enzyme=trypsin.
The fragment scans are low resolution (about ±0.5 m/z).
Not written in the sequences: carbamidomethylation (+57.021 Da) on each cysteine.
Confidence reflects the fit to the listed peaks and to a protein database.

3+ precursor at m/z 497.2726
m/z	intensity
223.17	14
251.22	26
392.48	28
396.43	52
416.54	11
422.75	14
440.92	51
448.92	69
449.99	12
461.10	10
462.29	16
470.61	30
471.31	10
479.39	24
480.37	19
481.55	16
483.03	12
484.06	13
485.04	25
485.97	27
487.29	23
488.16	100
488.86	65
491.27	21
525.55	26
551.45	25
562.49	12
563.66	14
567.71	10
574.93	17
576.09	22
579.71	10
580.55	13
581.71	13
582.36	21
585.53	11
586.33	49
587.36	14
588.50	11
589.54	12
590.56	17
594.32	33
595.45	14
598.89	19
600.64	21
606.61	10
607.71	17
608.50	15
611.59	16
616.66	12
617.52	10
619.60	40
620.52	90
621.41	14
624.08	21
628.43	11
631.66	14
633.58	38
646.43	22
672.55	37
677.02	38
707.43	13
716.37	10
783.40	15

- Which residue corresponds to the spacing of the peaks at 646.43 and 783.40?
  A gap of 136.97 fits histidine (H), residue mass 137.06.

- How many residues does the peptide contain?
  A total of 12 residues.

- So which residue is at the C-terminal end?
  Lysine (K).

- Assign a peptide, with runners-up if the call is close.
  #1 HILTEIHQEIEK - almost certain

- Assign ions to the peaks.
  y10²⁺: 620.52
y7²⁺: 448.92
y11²⁺: 677.02
b11²⁺: 672.55
b5: 594.32
y6²⁺: 392.48
b2: 251.22
b9²⁺: 551.45
y5: 646.43
y6: 783.40
b5 isotope: 595.45
b7²⁺: 422.75
a2: 223.17
b6: 707.43

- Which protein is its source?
  TauD/TfdA-like domain-containing protein (A0A8W8KGJ8), residues 257 to 268; number of other genes with the same peptide: 2.

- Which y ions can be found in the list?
  y5, y6, y7, y10 and y11.

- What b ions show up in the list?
  b2, b5, b6, b7, b9 and b11.

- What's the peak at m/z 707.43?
  The ion at m/z 707.43 is b6, corresponding to the first 6 residues (HILTEI), charge 1+.